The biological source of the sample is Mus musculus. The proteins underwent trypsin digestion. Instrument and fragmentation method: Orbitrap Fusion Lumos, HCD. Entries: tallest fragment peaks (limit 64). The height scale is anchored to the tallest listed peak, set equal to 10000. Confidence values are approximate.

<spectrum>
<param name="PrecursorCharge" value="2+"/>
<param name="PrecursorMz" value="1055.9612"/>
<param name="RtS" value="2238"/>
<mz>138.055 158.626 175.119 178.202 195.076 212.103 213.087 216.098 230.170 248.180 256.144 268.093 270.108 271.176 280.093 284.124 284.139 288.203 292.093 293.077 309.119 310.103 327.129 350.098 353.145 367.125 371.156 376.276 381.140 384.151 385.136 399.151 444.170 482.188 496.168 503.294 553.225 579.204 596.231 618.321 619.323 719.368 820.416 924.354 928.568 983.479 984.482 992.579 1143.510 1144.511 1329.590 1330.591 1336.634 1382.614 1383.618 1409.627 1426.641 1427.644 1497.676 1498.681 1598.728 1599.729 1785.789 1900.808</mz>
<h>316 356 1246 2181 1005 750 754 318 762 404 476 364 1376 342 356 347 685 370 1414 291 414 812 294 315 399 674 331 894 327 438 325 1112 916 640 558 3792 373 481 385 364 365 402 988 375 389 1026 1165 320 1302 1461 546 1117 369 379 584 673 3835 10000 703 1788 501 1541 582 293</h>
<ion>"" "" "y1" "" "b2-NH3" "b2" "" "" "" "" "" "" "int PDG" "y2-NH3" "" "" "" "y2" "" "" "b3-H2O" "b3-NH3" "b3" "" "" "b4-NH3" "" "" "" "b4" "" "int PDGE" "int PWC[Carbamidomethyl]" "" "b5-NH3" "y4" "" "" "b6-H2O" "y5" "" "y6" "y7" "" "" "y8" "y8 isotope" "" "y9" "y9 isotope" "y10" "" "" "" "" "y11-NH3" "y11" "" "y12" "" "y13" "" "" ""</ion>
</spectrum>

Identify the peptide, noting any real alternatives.
NPDGETAPWC[Carbamidomethyl]YTTDSQLR (99%)

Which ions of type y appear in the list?
y1, y2, y4, y5, y6, y7, y8, y9, y10, y11, y12 and y13.

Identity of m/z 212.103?
The ion b2 gives the peak at m/z 212.103; it corresponds to the first 2 residues (NP), charge 1+.